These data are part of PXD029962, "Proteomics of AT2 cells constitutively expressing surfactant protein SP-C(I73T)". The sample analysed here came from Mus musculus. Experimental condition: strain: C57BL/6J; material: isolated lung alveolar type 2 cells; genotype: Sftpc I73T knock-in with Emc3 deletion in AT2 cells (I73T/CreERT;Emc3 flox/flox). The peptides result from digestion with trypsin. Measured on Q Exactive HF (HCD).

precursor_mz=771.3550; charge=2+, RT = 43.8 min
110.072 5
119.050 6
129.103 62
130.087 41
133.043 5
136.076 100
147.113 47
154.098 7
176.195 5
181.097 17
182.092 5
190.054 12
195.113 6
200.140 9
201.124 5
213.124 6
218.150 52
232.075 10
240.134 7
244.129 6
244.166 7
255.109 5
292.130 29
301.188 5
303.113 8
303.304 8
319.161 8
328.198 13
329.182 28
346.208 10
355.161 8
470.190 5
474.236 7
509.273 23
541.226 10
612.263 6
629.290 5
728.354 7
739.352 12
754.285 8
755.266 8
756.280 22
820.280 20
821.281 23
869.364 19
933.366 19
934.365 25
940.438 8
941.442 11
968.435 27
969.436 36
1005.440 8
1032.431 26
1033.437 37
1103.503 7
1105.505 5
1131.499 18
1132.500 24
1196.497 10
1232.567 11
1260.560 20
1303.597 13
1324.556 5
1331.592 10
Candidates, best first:
1. [Carbamyl]-M[Oxidation]DDREDLVYQAK (more likely than not)
Fragment assignments:
110.072 5 n/a
119.050 6 n/a
129.103 62 y1-H2O
130.087 41 y1-NH3
133.043 5 n/a
136.076 100 immonium Y
147.113 47 y1
154.098 7 n/a
176.195 5 n/a
181.097 17 n/a
182.092 5 n/a
190.054 12 n/a
195.113 6 n/a
200.140 9 y2-H2O
201.124 5 y2-NH3
213.124 6 n/a
218.150 52 y2
232.075 10 n/a
240.134 7 n/a
244.129 6 n/a
244.166 7 n/a
255.109 5 n/a
292.130 29 n/a
301.188 5 n/a
303.113 8 n/a
303.304 8 n/a
319.161 8 n/a
328.198 13 y3-H2O
329.182 28 y3-NH3
346.208 10 y3
355.161 8 n/a
470.190 5 n/a
474.236 7 n/a
509.273 23 y4
541.226 10 n/a
612.263 6 n/a
629.290 5 n/a
728.354 7 n/a
739.352 12 precursor-CH4SO++
754.285 8 n/a
755.266 8 n/a
756.280 22 n/a
820.280 20 n/a
821.281 23 b6
869.364 19 n/a
933.366 19 n/a
934.365 25 b7
940.438 8 n/a
941.442 11 n/a
968.435 27 n/a
969.436 36 b8-CH4SO
1005.440 8 a8
1032.431 26 n/a
1033.437 37 b8
1103.503 7 n/a
1105.505 5 n/a
1131.499 18 n/a
1132.500 24 b9-CH4SO
1196.497 10 b9
1232.567 11 n/a
1260.560 20 b10-CH4SO
1303.597 13 n/a
1324.556 5 b10
1331.592 10 b11-CH4SO